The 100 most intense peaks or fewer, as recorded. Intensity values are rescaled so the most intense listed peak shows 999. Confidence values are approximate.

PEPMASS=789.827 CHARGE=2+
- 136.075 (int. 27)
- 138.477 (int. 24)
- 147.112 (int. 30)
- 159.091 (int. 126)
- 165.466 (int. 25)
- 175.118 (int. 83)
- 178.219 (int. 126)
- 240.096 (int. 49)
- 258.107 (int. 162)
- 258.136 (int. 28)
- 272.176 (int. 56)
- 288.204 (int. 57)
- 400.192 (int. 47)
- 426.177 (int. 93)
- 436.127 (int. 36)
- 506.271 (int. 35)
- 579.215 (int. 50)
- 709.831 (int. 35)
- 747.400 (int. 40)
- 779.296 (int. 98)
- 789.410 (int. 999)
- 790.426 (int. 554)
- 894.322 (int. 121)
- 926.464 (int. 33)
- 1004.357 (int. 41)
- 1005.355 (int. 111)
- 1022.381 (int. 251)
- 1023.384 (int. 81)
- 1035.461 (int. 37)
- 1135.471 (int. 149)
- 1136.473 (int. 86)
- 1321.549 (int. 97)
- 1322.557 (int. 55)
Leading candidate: EQWIQDAEEC(cam)DR
Estimated probability: 0.99
PTMs: carbamidomethylation on C10; Formula: C64H95N19O26S; Bonds covered: 7 of 11; Species: Homo sapiens; Measured neutral mass: 1577.639 Da
Peak assignments: W immonium (159.091), y1 (175.118), b2-H2O (240.096), b2 (258.107), b3-H2O (426.177), y4 (579.215), y6 (779.296), y7 (894.322), y8-NH3 (1005.355), y8 (1022.381), y8 M+1 (1023.384), y9 (1135.471), y9 M+1 (1136.473), y10 (1321.549), y10 M+1 (1322.557)

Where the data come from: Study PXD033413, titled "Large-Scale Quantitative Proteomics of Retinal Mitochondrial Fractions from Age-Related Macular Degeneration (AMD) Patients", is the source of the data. The analysed material came from Homo sapiens. Sample conditions: material: retinal pigment epithelium, organelle-enriched fraction; clinical group: no AMD (Minnesota Grading System stage 1). Digestion protease: trypsin. The instrument used was Orbitrap Fusion Lumos.